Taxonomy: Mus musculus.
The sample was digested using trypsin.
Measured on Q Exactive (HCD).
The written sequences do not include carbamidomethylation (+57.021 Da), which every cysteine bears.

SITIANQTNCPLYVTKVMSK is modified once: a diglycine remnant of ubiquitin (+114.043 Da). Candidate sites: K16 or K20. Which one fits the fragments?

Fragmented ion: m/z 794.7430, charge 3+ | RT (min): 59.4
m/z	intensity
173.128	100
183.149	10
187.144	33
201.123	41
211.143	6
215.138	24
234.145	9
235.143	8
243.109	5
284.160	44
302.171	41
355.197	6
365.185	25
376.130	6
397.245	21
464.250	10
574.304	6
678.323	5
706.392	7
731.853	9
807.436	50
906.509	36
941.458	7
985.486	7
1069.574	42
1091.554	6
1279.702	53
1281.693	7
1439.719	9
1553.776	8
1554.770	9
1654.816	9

Site = K16; peptide = SITIANQTNCPLYVTK[+114.0429]VMSK. The fragment evidence, y2 at 234.145, y3 at 365.185 and y4 at 464.250, agrees with K16 but not with K20.

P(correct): 99%
Ion assignments: y2 = 234.145, y3 = 365.185, y4 = 464.250, y5 = 706.392, y6 = 807.436, y7 = 906.509, y8 = 1069.574, y10 = 1279.702, y11 = 1439.719, y12 = 1553.776, y13 = 1654.816, y18 2+ = 1091.554, b2 = 201.123, b3 = 302.171, b3-H2O = 284.160, b4-H2O = 397.245, a2 = 173.128, internal PL-CO = 183.149, internal IT-CO = 187.144, internal PL = 211.143, internal IT = 215.138, internal NQ = 243.109, internal TNC = 376.130, internal TK[+114.0429]VM = 574.304, y12 isotope = 1554.770